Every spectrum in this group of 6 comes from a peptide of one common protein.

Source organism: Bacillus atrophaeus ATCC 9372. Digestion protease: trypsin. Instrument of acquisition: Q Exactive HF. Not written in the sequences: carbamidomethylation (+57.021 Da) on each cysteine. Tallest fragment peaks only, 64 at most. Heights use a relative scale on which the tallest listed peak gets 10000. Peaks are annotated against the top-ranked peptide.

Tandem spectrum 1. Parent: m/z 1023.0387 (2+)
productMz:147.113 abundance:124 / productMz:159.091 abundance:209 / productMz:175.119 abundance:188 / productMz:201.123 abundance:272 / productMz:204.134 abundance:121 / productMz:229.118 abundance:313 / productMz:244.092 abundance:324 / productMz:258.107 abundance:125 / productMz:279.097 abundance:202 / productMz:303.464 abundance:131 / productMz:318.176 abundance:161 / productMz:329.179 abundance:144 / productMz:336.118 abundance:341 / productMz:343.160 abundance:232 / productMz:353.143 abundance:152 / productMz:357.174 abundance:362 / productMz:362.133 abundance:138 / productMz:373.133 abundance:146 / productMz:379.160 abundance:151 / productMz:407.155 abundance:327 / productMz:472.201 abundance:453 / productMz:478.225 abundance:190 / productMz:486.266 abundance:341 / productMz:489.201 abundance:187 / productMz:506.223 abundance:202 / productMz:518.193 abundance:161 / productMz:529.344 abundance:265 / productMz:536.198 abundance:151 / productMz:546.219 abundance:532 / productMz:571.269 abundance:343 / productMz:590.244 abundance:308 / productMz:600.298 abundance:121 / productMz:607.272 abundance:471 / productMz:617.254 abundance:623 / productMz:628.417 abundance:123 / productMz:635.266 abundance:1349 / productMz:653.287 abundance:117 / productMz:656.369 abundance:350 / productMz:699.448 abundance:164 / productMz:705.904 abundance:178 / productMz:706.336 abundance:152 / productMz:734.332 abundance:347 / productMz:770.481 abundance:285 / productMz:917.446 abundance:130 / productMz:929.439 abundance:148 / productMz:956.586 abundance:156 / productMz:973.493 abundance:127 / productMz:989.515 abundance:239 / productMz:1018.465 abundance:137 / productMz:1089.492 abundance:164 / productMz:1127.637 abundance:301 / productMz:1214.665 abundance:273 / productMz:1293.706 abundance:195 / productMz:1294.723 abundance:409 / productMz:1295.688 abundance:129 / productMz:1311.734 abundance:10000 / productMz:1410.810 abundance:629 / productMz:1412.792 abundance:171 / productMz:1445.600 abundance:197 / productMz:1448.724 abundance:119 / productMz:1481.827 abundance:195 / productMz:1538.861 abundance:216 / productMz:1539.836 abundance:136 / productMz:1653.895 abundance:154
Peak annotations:
mz,ion
175.119,y(1)
529.344,y(4)
628.417,y(5)
699.448,y(6)
770.481,y(7)
956.586,y(9)
1127.637,y(11)
1214.665,y(12)
1311.734,y(13)
656.369,y(13)++
1410.810,y(14)
705.904,y(14)++
1481.827,y(15)
1538.861,y(16)
1653.895,y(17)
229.118,b(2)
635.266,b(6)
734.332,b(7)
1089.492,b(11)
1293.706,y(13)-H2O
1294.723,y(13)-NH3
489.201,b(4)-H2O
546.219,b(5)-H2O
617.254,b(6)-H2O
201.123,a(2)
607.272,a(6)
706.336,a(7)
244.092,DGA internal
279.097,YD internal
329.179,SVAA internal
336.118,YDG internal
343.160,DGAV internal
407.155,YDGA internal
Possible identities:
1) EVYDGAVPSGNSVAAVQLLR (confidence 0.99)

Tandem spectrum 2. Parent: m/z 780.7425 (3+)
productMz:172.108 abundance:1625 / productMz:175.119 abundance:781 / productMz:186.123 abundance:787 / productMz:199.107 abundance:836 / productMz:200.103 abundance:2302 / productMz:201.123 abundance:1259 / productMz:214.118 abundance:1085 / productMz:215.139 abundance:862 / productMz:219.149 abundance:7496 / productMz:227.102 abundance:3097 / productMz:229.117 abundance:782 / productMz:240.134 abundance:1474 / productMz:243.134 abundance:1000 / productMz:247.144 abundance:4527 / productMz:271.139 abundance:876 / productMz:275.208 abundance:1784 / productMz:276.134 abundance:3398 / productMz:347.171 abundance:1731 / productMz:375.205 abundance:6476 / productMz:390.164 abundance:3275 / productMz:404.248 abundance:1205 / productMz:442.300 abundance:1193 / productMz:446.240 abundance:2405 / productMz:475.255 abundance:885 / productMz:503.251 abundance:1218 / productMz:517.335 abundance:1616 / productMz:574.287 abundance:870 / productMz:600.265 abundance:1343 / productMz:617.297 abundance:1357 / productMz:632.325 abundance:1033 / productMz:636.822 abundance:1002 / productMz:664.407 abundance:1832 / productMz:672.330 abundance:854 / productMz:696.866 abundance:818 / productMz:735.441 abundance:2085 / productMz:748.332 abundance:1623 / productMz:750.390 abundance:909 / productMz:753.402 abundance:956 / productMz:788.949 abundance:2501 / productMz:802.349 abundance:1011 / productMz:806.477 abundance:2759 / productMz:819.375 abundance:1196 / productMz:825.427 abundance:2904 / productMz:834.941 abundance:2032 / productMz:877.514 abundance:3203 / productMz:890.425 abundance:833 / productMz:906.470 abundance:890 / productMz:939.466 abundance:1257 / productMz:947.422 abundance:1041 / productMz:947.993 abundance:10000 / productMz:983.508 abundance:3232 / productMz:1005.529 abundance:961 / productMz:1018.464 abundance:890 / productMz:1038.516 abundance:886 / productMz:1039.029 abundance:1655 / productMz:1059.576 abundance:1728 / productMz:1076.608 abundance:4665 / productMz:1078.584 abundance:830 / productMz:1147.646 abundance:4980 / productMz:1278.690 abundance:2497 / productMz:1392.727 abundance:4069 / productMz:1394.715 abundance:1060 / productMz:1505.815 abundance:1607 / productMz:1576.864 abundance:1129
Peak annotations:
mz,ion
275.208,y(2)
404.248,y(3)
517.335,y(4)
664.407,y(5)
735.441,y(6)
806.477,y(7)
877.514,y(8)
1076.608,y(10)
1147.646,y(11)
1278.690,y(12)
1392.727,y(13)
696.866,y(13)++
1505.815,y(14)
753.402,y(14)++
834.941,y(15)++
947.993,y(17)++
983.508,y(18)++
247.144,b(2)
375.205,b(3)
446.240,b(4)
672.330,b(6)
1059.576,y(10)-NH3
939.466,y(17)-NH3++
1039.029,y(19)-NH3++
219.149,a(2)
172.108,QA-CO internal
199.107,PE-CO internal
200.103,QA internal
214.118,AAA internal
215.139,IE-CO internal
227.102,PE internal
243.134,IE internal
271.139,AQA internal
276.134,FQ internal
347.171,FQA internal
390.164,PEY internal
503.251,PEYL internal
617.297,PEYLN internal
748.332,PEYLNM internal
Possible identities:
1) VFQAPEYLNMAQAAAAFIEKK (confidence 0.99)

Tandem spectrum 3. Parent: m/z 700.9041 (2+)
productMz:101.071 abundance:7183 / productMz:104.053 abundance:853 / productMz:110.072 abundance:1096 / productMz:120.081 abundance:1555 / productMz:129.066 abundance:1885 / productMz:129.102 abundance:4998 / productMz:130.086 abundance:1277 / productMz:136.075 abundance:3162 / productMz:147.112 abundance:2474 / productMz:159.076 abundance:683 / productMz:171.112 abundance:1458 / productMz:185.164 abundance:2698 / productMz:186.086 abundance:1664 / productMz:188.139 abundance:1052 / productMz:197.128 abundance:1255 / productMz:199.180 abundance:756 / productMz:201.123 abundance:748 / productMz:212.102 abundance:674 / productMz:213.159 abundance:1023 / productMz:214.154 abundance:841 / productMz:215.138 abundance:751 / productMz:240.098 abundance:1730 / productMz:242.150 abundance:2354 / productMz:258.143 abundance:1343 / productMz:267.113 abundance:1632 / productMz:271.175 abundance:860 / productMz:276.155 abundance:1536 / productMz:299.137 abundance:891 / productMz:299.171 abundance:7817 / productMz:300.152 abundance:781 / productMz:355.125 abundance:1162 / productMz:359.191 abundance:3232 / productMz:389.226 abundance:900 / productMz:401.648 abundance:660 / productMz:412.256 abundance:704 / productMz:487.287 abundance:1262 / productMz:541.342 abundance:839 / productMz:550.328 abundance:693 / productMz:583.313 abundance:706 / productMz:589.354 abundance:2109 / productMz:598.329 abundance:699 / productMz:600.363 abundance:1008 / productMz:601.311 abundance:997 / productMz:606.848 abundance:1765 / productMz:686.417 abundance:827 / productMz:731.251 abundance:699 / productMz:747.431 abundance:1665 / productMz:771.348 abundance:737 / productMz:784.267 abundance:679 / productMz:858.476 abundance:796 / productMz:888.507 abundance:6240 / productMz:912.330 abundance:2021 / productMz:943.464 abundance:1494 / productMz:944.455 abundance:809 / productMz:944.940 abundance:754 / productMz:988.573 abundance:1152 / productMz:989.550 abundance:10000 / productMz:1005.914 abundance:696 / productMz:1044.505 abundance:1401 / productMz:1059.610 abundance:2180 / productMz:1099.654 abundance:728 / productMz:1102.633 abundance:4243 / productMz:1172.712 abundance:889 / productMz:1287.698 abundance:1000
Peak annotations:
mz,ion
147.112,y(1)
276.155,y(2)
589.354,y(5)
888.507,y(8)
989.550,y(9)
1102.633,y(10)
171.112,b(2)
299.171,b(3)
412.256,b(4)
129.102,y(1)-H2O
130.086,y(1)-NH3
258.143,y(2)-H2O
606.848,y(11)-H2O++
271.175,a(3)
300.152,GEL internal
101.071,Imm-Q
Possible identities:
1) LGQLTGELSLIEK (confidence 0.99)

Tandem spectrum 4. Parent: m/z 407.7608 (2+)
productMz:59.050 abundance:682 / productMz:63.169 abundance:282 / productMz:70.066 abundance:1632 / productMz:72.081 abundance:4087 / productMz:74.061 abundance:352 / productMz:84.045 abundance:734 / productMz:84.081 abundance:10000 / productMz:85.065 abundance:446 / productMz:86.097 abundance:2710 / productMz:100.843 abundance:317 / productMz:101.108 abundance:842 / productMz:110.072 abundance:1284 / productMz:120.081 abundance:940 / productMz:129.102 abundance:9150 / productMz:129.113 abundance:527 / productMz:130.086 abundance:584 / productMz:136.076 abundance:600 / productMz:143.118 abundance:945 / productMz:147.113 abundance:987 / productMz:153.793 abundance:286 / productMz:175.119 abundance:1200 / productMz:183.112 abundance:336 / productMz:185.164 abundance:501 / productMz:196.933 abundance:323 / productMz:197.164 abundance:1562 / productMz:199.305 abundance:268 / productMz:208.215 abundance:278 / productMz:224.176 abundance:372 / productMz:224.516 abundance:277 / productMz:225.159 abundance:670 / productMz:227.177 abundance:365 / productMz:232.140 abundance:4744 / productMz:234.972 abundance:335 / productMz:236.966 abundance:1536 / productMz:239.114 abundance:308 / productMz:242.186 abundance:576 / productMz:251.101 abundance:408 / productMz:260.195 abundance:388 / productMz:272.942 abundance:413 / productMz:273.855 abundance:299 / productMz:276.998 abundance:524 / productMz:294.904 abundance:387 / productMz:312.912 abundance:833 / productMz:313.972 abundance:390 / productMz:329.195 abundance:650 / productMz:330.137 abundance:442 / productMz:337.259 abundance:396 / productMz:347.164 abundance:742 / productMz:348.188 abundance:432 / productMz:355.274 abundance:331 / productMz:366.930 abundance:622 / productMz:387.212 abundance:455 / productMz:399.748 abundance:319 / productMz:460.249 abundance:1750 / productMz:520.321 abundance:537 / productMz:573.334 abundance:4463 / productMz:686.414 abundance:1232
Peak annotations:
mz,ion
175.119,y(1)
232.140,y(2)
347.164,y(3)
460.249,y(4)
573.334,y(5)
686.414,y(6)
242.186,b(2)
355.274,b(3)
330.137,y(3)-NH3
224.176,b(2)-H2O
225.159,b(2)-NH3
337.259,b(3)-H2O
101.108,a(1)
84.081,Imm-K-NH3
86.097,Imm-L/I
129.113,Imm-R
Possible identities:
1) KLIIDGR (confidence 0.99)

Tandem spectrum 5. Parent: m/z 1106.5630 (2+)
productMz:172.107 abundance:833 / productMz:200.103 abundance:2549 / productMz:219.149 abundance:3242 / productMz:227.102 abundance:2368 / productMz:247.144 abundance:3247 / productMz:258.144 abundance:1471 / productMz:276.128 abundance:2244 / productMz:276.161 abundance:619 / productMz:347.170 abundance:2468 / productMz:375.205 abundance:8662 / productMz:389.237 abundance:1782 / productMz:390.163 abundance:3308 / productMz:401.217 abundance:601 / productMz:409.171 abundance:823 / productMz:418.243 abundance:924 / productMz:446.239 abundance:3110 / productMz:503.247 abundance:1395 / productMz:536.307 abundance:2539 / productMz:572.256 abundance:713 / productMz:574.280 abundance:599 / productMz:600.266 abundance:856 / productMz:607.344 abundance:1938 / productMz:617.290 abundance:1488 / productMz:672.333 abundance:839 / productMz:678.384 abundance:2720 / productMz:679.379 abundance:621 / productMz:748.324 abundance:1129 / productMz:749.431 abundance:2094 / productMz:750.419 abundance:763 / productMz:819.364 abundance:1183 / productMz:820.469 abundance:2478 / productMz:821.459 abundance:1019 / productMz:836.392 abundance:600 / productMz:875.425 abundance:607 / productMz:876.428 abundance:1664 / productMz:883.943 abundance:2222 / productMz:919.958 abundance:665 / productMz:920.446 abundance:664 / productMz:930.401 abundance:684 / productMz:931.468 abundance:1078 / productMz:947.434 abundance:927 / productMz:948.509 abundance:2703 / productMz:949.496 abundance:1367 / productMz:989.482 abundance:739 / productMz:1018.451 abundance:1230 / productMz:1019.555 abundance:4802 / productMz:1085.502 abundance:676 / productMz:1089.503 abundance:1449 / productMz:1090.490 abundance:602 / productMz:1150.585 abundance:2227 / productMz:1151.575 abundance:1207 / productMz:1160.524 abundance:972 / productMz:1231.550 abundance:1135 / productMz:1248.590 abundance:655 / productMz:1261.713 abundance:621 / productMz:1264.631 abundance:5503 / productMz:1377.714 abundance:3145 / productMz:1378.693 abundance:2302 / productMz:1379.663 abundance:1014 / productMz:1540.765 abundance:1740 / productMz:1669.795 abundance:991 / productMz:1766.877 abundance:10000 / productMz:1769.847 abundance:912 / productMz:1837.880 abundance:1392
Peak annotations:
mz,ion
389.237,y(3)
536.307,y(4)
607.344,y(5)
678.384,y(6)
749.431,y(7)
820.469,y(8)
948.509,y(9)
1019.555,y(10)
1150.585,y(11)
1264.631,y(12)
1377.714,y(13)
1540.765,y(14)
1669.795,y(15)
1766.877,y(16)
883.943,y(16)++
1837.880,y(17)
247.144,b(2)
375.205,b(3)
446.239,b(4)
672.333,b(6)
258.144,y(2)-H2O
875.425,y(16)-NH3++
931.468,b(8)-NH3
219.149,a(2)
418.243,a(4)
172.107,QA-CO internal
200.103,QA internal
227.102,PE internal
347.170,FQA internal
390.163,PEY internal
503.247,PEYL internal
617.290,PEYLN internal
Possible identities:
1) VFQAPEYLNMAQAAAAFIEK (confidence 0.99)

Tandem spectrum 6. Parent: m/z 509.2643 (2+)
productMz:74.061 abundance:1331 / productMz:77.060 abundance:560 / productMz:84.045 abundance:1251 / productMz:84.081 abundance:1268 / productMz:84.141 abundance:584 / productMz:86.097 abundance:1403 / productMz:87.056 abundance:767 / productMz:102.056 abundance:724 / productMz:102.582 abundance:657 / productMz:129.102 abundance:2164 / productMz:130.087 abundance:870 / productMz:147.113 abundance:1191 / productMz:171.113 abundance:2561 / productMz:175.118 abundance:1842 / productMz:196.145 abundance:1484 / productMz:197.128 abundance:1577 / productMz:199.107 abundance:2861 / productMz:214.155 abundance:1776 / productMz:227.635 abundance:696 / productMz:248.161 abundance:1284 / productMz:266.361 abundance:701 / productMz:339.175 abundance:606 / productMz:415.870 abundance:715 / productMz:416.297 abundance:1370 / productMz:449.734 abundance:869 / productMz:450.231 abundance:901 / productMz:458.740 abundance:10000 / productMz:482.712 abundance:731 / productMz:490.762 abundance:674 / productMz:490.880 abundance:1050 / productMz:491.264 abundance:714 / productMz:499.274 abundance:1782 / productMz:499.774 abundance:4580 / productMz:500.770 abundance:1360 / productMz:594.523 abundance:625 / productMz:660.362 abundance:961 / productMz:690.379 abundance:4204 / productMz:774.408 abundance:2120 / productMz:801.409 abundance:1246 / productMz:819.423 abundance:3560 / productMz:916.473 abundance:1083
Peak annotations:
mz,ion
147.113,y(1)
248.161,y(2)
690.379,y(7)
819.423,y(8)
916.473,y(9)
458.740,y(9)++
199.107,b(2)
129.102,y(1)-H2O
130.087,y(1)-NH3
801.409,y(8)-H2O
449.734,y(9)-H2O++
450.231,y(9)-NH3++
74.061,a(1)
171.113,a(2)
84.045,Imm-E-H2O
84.081,Imm-K-NH3
86.097,Imm-L/I
87.056,Imm-N
102.056,Imm-E
Possible identities:
1) TPEGNGTLTK (confidence 0.99)

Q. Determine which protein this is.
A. Spermatogenesis-associated protein 20-like TRX domain-containing protein (BATR1942_18470, A0ABM5M3A2).

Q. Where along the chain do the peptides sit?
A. TPEGNGTLTK (172-181), VFQAPEYLNMAQAAAAFIEK (434-453), VFQAPEYLNMAQAAAAFIEKK (434-454), KLIIDGR (454-460), EVYDGAVPSGNSVAAVQLLR (537-556), LGQLTGELSLIEK (557-569).

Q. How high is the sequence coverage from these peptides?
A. 10%, that is 70 of 687 residues.